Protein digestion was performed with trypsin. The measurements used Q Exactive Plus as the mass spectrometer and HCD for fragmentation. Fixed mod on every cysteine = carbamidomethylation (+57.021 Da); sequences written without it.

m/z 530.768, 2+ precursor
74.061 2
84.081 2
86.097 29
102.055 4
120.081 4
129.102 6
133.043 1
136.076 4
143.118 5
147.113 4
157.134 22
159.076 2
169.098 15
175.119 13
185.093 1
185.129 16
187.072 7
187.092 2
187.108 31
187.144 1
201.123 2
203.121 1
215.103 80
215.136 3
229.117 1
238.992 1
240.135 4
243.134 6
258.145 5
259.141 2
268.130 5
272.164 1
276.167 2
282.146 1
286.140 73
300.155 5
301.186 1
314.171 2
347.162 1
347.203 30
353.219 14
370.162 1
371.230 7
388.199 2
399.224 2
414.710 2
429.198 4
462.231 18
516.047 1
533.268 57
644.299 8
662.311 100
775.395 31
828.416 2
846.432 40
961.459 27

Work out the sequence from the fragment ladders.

In neutral form, the 2+ precursor at m/z 530.768 has a mass of 1059.521 Da.

y ladder from the C-terminus, baseline water + proton = 19.018:
y1 175.119: +156.101 = R
y2 276.167: +101.048 = T
y3 347.203: +71.036 = A
y4 462.231: +115.028 = D
y5 533.268: +71.037 = A
y6 662.311: +129.043 = E
y7 775.395: +113.084 = L/I
y8 846.432: +71.037 = A
y9 961.459: +115.027 = D
Step from the last y ion to MH+: 99.07 = V

Here is the b series, read from the N-terminus and starting from a proton (1.007):
b2 215.103: +214.096 = tentatively D + V, order unknown
b3 286.140: +71.037 = A
b4 399.224: +113.084 = L/I

The peptide assignment is VDALEADATR, for which the calculated mass is 1059.520 Da. The mass differences alone cannot distinguish L from I.

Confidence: 98%
Matched peaks:
m/z 74.061: imm. T
m/z 86.097: imm. L/I
m/z 102.055: imm. E
m/z 157.134: int. AL-CO
m/z 159.076: int. DA-CO
m/z 175.119: y(1)
m/z 185.129: int. AL
m/z 187.072: int. DA
m/z 187.108: a(2)
m/z 215.103: b(2)
m/z 243.134: int. LE
m/z 258.145: a(3)
m/z 259.141: y(2)-NH3
m/z 268.130: b(3)-H2O
m/z 276.167: y(2)
m/z 286.140: b(3)
m/z 300.155: int. DAL
m/z 314.171: int. ALE
m/z 347.203: y(3)
m/z 371.230: a(4)
m/z 388.199: y(7) 2+
m/z 399.224: b(4)
m/z 414.710: y(8)-H2O 2+
m/z 429.198: int. DALE
m/z 462.231: y(4)
m/z 533.268: y(5)
m/z 644.299: y(6)-H2O
m/z 662.311: y(6)
m/z 775.395: y(7)
m/z 828.416: y(8)-H2O
m/z 846.432: y(8)
m/z 961.459: y(9)